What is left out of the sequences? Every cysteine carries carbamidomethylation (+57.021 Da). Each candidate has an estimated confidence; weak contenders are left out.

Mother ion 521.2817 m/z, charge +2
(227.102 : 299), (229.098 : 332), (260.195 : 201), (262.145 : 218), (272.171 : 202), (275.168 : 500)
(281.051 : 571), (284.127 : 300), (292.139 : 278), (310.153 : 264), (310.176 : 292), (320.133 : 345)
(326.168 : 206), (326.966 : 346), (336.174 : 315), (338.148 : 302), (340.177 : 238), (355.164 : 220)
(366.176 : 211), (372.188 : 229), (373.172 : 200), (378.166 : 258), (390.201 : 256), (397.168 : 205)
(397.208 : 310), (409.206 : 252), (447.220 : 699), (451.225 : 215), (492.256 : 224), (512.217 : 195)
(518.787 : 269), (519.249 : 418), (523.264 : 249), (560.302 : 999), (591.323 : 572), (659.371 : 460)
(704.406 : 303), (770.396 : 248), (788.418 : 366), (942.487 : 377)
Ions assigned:
y_3+	275.168
y_4+	390.201
y_5+	447.220
y_6+	560.302
y_7+	659.371
y_8+	788.418
y_10+	942.487
y_4-H2O+	372.188
y_4-NH3+	373.172
y_8-H2O+	770.396
internal-PEV	326.168
Plausible peptides:
1. VGPEVLGN[+0.9840]AGK - 0.98
Formula: C45H76N12O16
Calculated monoisotopic mass: 1040.5502 Da
Intensity explained: 35%
Backbone bonds with an ion: 7 of 10
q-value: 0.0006
Observed mass: 1040.549 Da
Stretches of unproven order: G2-P3, A9-K11

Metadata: The sample is from Arabidopsis thaliana. Sample details: extract: IgG bead affinity purification, in-gel tryptic digest. The protease here was trypsin. MS/MS acquired on maXis.